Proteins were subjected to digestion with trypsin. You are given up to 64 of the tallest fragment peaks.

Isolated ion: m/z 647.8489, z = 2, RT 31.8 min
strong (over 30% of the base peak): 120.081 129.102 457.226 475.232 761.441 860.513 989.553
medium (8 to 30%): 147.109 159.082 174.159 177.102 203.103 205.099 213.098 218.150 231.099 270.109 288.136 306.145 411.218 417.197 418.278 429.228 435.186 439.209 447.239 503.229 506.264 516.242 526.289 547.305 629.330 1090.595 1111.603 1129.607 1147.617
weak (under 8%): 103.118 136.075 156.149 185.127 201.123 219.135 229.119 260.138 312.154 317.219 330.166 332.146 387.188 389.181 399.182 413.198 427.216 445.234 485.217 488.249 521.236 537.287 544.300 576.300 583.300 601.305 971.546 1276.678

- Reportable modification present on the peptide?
  No modification to report.

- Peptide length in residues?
  Residue count: 12.

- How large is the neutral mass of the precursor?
  From (m/z − 1.00728) × 2 we get 1293.683 Da.

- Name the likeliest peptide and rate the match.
  FGTEVITETVAK
How sure: confident, 99%

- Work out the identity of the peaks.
  imm(F) at 120.08 | y1-H2O at 129.10 | a2 at 177.10 | y2-NH3 at 201.12 | int. TE-CO at 203.10 | b2 at 205.10 | y2 at 218.15 | int. EV at 229.12 | int. TE at 231.10 | b3-H2O at 288.14 | b3 at 306.15 | int. TEV-H2O at 312.15 | y3 at 317.22 | int. TEV at 330.17 | int. TET at 332.15 | int. GTEV at 387.19 | b4 at 435.19 | b5-H2O at 516.24 | y10-NH3++ at 537.29 | y5 at 547.31 | b6-H2O at 629.33 | y7 at 761.44 | y8 at 860.51 | y9-H2O at 971.55 | y9 at 989.55 | y10 at 1090.60 | y11-H2O at 1129.61 | y11 at 1147.62

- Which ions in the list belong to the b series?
  b2, b3 and b4.

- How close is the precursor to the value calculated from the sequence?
  Since the calculated m/z is 647.8481, the error works out to +1.2 ppm.